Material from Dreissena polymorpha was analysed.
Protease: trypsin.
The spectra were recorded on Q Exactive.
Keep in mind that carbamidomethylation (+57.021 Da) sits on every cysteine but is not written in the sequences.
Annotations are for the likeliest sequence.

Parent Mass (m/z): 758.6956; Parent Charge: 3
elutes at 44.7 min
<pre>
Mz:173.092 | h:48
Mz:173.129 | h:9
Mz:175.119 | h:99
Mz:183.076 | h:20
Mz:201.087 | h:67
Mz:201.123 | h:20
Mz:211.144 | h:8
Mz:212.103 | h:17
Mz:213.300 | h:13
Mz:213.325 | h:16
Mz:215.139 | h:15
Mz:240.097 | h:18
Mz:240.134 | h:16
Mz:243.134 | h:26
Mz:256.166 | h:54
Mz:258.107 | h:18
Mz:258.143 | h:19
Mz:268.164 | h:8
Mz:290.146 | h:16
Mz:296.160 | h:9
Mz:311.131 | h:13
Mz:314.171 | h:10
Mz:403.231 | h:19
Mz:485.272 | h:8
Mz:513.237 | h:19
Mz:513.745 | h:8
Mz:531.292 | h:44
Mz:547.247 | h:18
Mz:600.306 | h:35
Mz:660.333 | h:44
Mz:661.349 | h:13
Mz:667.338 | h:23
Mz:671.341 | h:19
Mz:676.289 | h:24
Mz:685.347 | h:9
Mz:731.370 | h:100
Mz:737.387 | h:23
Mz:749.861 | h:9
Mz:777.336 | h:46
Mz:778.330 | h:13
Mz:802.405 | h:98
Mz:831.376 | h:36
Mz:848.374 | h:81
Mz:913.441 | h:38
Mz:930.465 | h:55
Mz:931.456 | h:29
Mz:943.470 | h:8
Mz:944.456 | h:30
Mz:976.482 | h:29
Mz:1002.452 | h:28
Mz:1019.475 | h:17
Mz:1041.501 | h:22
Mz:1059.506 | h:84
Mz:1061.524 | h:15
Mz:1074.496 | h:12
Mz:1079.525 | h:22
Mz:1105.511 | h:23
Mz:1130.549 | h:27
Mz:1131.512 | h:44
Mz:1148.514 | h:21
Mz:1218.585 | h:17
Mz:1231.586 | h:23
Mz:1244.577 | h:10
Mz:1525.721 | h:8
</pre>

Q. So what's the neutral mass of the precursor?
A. By the relation M = (m/z − 1.00728) × 3, M is 2273.065 Da.

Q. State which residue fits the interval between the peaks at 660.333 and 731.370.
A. Subtraction gives 71.037, which matches the residue mass of alanine (A) (71.037).

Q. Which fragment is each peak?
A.
175.119	y_1 +R
290.146	y_2 +D
403.231	y_3 +L
531.292	y_4 +Q
660.333	y_5 +E
731.370	y_6 +A
802.405	y_7 +A
930.465	y_8 +Q
1059.506	y_9 +E
1130.549	y_10 +A
1231.586	y_11 +T
201.087	b_2 +EA
314.171	b_3 +L
685.347	b_6 +EKN
913.441	y_8-NH3
1041.501	y_9-H2O
1525.721	y_14-CH4SO
183.076	b_2-H2O
296.160	b_3-H2O
667.338	b_6-H2O
513.237	b_9-H2O²⁺
173.092	a_2
212.103	int. NP
215.139	int. LE-CO
240.097	int. EQ-H2O
240.134	int. EK-H2O
243.134	int. LE
258.107	int. EQ
258.143	int. EK
485.272	int. LEKN

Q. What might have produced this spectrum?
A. EALEKNPNM[+15.9949]TAEQAAEQLDR (secure)

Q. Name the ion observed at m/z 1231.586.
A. The m/z 1231.586 peak is y_11, meaning the last 11 residues (TAEQAAEQLDR), charge 1+.

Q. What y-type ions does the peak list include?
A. y1, y2, y3, y4, y5, y6, y7, y8, y9, y10 and y11.

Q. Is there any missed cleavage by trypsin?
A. Yes; the enzyme missed 1, after K5.